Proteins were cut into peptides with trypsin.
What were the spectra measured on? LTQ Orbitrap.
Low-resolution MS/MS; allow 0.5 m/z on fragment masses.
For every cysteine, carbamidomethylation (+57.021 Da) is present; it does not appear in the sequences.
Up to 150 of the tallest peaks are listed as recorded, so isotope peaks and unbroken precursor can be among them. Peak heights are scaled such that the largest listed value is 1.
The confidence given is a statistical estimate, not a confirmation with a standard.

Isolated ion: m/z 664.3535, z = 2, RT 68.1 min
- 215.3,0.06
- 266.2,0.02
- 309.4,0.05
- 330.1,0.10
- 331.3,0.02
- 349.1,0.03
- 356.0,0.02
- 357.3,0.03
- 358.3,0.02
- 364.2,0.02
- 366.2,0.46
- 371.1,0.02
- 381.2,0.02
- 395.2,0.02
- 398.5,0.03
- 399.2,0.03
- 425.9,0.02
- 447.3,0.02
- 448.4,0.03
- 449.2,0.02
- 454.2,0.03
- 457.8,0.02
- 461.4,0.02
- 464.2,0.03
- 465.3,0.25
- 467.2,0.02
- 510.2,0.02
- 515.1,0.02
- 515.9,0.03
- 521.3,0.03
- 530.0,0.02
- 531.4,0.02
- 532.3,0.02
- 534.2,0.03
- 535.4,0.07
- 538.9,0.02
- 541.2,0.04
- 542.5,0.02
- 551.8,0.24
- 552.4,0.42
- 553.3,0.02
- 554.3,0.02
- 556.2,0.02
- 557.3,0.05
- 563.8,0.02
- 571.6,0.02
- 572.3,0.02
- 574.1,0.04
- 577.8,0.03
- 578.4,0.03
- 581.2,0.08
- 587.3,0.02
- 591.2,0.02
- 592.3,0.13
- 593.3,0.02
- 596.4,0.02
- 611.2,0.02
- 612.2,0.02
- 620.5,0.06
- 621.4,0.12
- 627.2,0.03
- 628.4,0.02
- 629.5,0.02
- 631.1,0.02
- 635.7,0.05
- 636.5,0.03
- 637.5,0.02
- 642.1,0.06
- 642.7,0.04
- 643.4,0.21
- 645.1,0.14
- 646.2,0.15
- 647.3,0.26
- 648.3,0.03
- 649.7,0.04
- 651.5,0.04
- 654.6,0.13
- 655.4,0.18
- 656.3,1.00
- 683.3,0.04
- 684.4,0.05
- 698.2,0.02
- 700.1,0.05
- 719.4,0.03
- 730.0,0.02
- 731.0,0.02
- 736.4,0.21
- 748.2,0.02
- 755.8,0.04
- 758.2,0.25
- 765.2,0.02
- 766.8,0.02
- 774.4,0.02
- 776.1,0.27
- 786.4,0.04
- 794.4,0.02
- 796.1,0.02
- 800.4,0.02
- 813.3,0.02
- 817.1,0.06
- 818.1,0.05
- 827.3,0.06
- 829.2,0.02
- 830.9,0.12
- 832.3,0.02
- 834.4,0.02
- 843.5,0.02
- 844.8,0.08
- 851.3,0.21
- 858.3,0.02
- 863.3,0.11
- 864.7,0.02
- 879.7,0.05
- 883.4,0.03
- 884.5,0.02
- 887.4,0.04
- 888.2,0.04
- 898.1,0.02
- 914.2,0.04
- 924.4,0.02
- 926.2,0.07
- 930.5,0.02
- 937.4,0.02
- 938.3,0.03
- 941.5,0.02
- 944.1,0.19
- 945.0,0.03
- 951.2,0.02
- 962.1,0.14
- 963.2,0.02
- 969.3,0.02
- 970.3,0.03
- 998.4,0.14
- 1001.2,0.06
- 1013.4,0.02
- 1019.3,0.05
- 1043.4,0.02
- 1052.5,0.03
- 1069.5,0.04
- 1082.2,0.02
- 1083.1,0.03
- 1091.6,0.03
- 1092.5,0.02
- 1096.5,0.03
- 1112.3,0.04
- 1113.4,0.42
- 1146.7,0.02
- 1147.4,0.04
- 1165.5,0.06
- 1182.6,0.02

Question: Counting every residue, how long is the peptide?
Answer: It has 12 residues.

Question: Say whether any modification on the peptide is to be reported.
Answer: Yes. To be listed: a heavy SILAC label on R12.

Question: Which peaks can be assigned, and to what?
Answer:
y3: 366.2
y4: 465.3
y5: 552.4
y7: 736.4
y8: 851.3
y9: 998.4
y10: 1113.4
b3: 330.1
b5: 592.3
b7: 776.1
b8: 863.3
b10: 1019.3
b11: 1147.4
y3-NH3: 349.1
y5-H2O: 534.2
y6-H2O: 647.3
y10-NH3: 1096.5
b5-H2O: 574.1
b6-H2O: 645.1
b7-H2O: 758.2
parent-H2O++: 655.4
parent-NH3++: 656.3
y5 isotope: 553.3
b5 isotope: 593.3

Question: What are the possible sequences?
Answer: TLDFDALSVGQR(+6)
Match probability: 0.99

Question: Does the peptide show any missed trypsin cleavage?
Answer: No.

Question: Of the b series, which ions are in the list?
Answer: b3, b5, b7, b8, b10 and b11.